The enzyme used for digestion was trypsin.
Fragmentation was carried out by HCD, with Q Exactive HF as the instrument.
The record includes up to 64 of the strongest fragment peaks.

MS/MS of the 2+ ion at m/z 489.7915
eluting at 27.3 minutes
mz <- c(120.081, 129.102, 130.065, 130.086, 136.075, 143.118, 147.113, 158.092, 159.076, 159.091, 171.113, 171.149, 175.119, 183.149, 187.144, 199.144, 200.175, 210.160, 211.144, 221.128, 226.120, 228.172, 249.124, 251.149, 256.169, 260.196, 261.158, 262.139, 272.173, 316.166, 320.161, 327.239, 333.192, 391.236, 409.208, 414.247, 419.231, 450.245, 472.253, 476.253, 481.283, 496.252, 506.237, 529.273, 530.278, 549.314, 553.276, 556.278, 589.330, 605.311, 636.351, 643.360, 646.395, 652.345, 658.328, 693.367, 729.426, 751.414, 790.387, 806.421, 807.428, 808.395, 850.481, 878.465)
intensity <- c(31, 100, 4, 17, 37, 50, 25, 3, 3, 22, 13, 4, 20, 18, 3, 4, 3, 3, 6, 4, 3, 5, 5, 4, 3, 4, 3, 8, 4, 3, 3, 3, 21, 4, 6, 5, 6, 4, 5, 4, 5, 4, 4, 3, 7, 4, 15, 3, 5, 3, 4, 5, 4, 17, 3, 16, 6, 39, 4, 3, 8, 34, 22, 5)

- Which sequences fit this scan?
  - KVVVGYWK, near certain

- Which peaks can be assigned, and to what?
  129.102 [y1-H2O]; 130.086 [y1-NH3]; 136.075 [imm. Y]; 147.113 [y1]; 159.091 [imm. W]; 200.175 [a2]; 210.160 [b2-H2O]; 211.144 [b2-NH3]; 228.172 [b2]; 316.166 [y2-NH3]; 320.161 [internal VGY]; 327.239 [b3]; 333.192 [y2]; 419.231 [internal VVGY]; 481.283 [precursor-NH3^2+]; 496.252 [y3]; 506.237 [internal VGYW]; 553.276 [y4]; 646.395 [b6]; 652.345 [y5]; 751.414 [y6]; 850.481 [y7]

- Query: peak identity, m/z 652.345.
  The signal at m/z 652.345 corresponds to y5, namely the last 5 residues (VGYWK), charge 1+.

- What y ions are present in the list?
  y1, y2, y3, y4, y5, y6 and y7.

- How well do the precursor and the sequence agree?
  The m/z calculates to 489.7922, so the error is -1.4 ppm.

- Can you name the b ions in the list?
  b2, b3 and b6.